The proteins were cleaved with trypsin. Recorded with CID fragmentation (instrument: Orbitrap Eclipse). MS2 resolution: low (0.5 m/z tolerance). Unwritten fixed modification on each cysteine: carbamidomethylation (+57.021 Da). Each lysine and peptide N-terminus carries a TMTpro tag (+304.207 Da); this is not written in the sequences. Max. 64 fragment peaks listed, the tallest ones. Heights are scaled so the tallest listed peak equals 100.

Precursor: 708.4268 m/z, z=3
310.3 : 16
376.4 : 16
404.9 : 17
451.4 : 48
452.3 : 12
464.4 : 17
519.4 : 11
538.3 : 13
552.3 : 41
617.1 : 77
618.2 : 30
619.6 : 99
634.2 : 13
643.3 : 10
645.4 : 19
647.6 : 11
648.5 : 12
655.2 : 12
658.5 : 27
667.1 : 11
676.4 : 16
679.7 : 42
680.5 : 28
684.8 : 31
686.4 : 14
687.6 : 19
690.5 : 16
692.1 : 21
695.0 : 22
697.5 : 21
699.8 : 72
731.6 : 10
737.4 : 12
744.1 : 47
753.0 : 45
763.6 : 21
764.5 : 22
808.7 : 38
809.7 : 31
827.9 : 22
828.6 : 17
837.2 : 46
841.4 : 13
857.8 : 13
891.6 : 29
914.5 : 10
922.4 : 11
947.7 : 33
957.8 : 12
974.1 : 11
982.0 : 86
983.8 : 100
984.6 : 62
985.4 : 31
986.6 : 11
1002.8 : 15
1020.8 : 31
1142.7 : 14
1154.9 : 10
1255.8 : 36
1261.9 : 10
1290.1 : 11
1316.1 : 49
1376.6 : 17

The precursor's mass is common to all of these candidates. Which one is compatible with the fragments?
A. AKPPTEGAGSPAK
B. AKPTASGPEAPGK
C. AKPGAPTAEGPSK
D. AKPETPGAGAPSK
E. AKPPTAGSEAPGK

The answer is A.

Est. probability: 99%
Peak annotations: y3 = 619.6; b6 2+ = 617.1; y11 = 1316.1; y1 = 451.4; b10-H2O 2+ = 744.1; b12 2+ = 837.2; b10 2+ = 753.0; b2 = 808.7; y8 = 1020.8; y7 = 891.6; y11 2+ = 658.5; y5 = 763.6; b7 2+ = 645.4; b2 2+ = 404.9; y3 2+ = 310.3; b1 = 376.4; b4 = 1002.8; y1 M+1 = 452.3; b7 = 1290.1